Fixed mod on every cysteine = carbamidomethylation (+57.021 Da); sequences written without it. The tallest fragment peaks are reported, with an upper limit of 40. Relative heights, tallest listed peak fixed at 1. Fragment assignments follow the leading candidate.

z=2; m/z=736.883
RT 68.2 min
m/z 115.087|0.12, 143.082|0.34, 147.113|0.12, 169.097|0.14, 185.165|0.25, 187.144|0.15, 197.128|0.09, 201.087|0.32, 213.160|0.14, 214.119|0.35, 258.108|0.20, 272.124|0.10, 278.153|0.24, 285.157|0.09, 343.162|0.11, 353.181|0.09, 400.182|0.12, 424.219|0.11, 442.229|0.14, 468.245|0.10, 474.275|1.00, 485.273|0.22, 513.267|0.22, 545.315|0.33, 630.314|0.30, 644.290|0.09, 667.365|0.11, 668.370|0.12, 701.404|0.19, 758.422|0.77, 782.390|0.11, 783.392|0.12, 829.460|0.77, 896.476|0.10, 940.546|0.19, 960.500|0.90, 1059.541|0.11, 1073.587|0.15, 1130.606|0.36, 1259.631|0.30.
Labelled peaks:
m/z 115.087: a(2)+
m/z 143.082: b(2)+
m/z 147.113: y(1)+
m/z 169.097: AP internal
m/z 197.128: PV internal
m/z 201.087: AE internal
m/z 214.119: b(3)+
m/z 258.108: AEG internal
m/z 272.124: AAE internal
m/z 278.153: y(2)+
m/z 285.157: AGGV internal
m/z 343.162: b(4)+
m/z 400.182: b(5)+
m/z 474.275: y(4)+
m/z 485.273: a(6)+
m/z 513.267: b(6)+
m/z 545.315: y(5)+
m/z 701.404: y(7)+
m/z 758.422: y(8)+
m/z 829.460: y(9)+
m/z 960.500: y(10)+
m/z 1073.587: y(11)+
m/z 1130.606: y(12)+
Match: AAAEGLMAGGVAPVMK
Match confidence: 0.99
Chemical formula: C63H109N17O19S2 | Explained intensity: 74% | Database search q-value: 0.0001 | Measured neutral mass: 1471.751 Da

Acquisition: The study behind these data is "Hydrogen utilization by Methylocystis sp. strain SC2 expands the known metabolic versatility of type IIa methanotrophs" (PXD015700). The material is from Methylocystis hydrogenophila. Sample conditions: strain: SC2; material: cells. Enzyme used for proteolysis: trypsin. Run on Q Exactive.